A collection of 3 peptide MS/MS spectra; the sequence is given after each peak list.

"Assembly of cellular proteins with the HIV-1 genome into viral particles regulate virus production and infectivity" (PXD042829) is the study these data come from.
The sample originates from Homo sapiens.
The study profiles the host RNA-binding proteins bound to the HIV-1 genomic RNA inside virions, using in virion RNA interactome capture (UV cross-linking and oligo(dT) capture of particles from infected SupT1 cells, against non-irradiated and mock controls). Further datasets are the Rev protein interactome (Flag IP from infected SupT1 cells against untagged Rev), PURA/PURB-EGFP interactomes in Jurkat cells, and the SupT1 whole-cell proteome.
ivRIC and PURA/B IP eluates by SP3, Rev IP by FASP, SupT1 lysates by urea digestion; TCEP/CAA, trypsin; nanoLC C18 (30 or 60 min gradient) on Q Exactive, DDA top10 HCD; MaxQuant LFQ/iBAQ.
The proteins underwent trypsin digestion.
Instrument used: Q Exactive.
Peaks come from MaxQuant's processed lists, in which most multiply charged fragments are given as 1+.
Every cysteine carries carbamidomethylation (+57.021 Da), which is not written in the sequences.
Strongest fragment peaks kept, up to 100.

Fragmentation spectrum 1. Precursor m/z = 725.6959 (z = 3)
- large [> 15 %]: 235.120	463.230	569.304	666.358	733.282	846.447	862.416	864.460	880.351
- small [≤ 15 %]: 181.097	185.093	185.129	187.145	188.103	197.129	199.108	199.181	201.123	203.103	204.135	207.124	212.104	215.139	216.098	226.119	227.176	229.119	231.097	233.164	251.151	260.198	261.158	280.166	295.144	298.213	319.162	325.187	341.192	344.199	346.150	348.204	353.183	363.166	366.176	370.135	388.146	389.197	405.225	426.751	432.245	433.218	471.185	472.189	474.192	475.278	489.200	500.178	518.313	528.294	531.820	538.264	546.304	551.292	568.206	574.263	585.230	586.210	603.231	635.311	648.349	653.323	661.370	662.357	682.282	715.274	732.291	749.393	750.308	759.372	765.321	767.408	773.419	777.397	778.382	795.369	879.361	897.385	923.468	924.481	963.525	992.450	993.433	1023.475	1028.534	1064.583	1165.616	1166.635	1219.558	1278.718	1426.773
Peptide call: NTN[Deamidated]GSQFFITTVPTPHLDGK
Confidence: high, 90%
Lower-ranked matches: NTNGSQ[Deamidated]FFITTVPTPHLDGK (very low, 5%)
Calculated monoisotopic mass: 2174.0644 Da | Error: +0.7 ppm | Bond coverage: 15 of 19 | Protein's organism: Homo sapiens | Neutral mass: 2174.066 Da
Peak annotations, taking the likeliest candidate:
181.097: internal-PT-H2O
185.093: internal-TT-H2O
187.145: internal-IT-CO
188.103: a2
197.129: internal-VP
199.108: internal-PT
201.123: internal-TV
203.103: internal-TT
204.135: y2
207.124: internal-PH-CO
215.139: internal-IT
216.098: b2
229.119: internal-LD
233.164: internal-FI-CO
235.120: internal-PH
251.151: internal-HL
261.158: internal-FI
295.144: internal-FF
319.162: y3
348.204: internal-PHL
363.166: internal-SQF
366.176: internal-HLD
370.135: b4-H2O
388.146: b4
432.245: y4
433.218: internal-PTPH
463.230: internal-PHLD
546.304: internal-PTPHL
551.292: y5-H2O
569.304: y5
585.230: b6-H2O
586.210: b6-NH3
603.231: b6
648.349: y6-H2O
666.358: y6
732.291: b7-H2O
733.282: b7-NH3
749.393: y7-H2O
750.308: b7
767.408: y7
846.447: y8-H2O
864.460: y8
879.361: b8-H2O
880.351: b8-NH3
897.385: b8
963.525: y9
992.450: b9-H2O
993.433: b9-NH3
1064.583: y10
1165.616: y11
1278.718: y12

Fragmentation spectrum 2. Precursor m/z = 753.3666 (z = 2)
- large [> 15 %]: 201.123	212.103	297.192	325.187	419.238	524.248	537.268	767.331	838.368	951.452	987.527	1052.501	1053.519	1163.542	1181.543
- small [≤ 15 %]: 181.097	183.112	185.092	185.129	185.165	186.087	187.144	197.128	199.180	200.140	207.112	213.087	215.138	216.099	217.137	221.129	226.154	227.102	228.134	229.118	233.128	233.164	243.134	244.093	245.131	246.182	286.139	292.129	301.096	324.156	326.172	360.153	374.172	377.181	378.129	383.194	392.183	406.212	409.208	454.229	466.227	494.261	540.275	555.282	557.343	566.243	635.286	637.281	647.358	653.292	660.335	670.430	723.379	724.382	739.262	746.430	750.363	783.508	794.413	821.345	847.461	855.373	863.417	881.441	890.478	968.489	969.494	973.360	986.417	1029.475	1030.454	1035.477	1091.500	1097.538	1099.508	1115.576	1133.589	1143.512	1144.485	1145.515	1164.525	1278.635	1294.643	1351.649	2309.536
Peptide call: [Delta:H(2)C(2)]-AGGIETIANEFSDR
Confidence: high, 90%
Calculated monoisotopic mass: 1504.7158 Da | Error: +1.9 ppm | Bond coverage: 10 of 13 | Protein's organism: Homo sapiens | Neutral mass: 1504.719 Da
Peak annotations:
185.129: internal-IA
186.087: internal-AN
187.144: internal-TI-CO
197.128: internal-TI-H2O
212.103: b3
215.138: internal-TI
216.099: internal-NE-CO
228.134: internal-GGI
243.134: internal-IE
244.093: internal-NE
297.192: a4
325.187: b4
360.153: y3-NH3
377.181: y3
454.229: b5
524.248: y4
537.268: b6-H2O
555.282: b6
653.292: y5
767.331: y6
821.345: y7-NH3
838.368: y7
951.452: y8
1035.477: y9-NH3
1052.501: y9
1163.542: y10-H2O
1164.525: y10-NH3
1181.543: y10
1351.649: y12

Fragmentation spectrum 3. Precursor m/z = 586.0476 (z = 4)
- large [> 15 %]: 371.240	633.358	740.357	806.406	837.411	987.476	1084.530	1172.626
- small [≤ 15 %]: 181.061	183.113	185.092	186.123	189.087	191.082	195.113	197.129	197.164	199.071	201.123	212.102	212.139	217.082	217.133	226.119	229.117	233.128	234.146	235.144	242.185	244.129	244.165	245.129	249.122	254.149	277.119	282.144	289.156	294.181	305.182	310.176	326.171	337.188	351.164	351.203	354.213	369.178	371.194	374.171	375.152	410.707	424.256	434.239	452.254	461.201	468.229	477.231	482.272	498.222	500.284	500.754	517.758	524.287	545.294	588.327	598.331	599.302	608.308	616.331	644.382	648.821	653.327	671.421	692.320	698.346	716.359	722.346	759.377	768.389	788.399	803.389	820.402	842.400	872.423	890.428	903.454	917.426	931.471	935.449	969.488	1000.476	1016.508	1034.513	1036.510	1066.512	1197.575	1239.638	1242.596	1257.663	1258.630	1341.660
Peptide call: KISSEAW[Trp->Kynurenin]PPVGTPPSSESEPVR
Confidence: high, 90%
Calculated monoisotopic mass: 2340.1598 Da | Error: +0.7 ppm | Bond coverage: 14 of 21 | Protein's organism: Homo sapiens | Neutral mass: 2340.161 Da
Peak annotations:
186.123: y3++
242.185: b2
254.149: internal-PVG
282.144: internal-PPS
294.181: internal-PPV
326.171: internal-EPV
351.203: internal-PPVG
354.213: y3-NH3
369.178: internal-PPSS
371.240: y3
375.152: internal-SSEA
452.254: internal-PPVGT
482.272: y4-H2O
498.222: internal-PPSSE
500.284: y4
500.754: b9++
545.294: b5
599.302: b6-NH3
616.331: b6
698.346: y6-H2O
716.359: y6
759.377: y15-H2O++
768.389: y15++
788.399: b7-H2O
803.389: y7
806.406: b7
872.423: y8-H2O
890.428: y8
903.454: b8
987.476: y9
1066.512: y10-H2O
1084.530: y10
1239.638: b12-H2O
1242.596: y12
1257.663: b12
1341.660: y13